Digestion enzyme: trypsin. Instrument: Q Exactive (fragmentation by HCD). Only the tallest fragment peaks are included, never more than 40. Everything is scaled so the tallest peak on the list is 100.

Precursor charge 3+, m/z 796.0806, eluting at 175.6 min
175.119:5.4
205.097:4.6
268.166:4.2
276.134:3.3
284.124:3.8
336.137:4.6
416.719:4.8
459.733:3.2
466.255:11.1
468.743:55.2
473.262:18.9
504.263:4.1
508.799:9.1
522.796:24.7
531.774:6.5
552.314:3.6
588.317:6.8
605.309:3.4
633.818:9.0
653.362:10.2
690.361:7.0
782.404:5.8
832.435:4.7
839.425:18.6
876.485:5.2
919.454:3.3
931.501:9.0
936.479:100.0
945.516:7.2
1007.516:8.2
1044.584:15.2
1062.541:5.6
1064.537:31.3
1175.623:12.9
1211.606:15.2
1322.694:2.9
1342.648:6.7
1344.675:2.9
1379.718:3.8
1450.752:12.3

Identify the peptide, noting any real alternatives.
#1 LPGLVAHQEVMFGAPGETYTLR [confident]

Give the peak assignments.
y1 at 175.119; y4 at 552.314; y5 at 653.362; y6 at 782.404; y7 at 839.425; y8 at 936.479; y8++ at 468.743; y9 at 1007.516; y9++ at 504.263; y10 at 1064.537; y11 at 1211.606; y12 at 1342.648; b3 at 268.166; b9 at 945.516; b9++ at 473.262; b10 at 1044.584; b10++ at 522.796; b11 at 1175.623; b11++ at 588.317; b12 at 1322.694; b13 at 1379.718; b13++ at 690.361; b14 at 1450.752; y8-NH3 at 919.454; y8-H2O++ at 459.733; internal FG at 205.097; internal FGA at 276.134; internal PGE at 284.124; internal MFG at 336.137

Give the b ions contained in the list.
b3, b9, b10, b11, b12, b13 and b14.

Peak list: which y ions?
y1, y4, y5, y6, y7, y8, y9, y10, y11 and y12.

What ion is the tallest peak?
The peak at m/z 936.479 belongs to y8, i.e. the last 8 residues (PGETYTLR), charge 1+.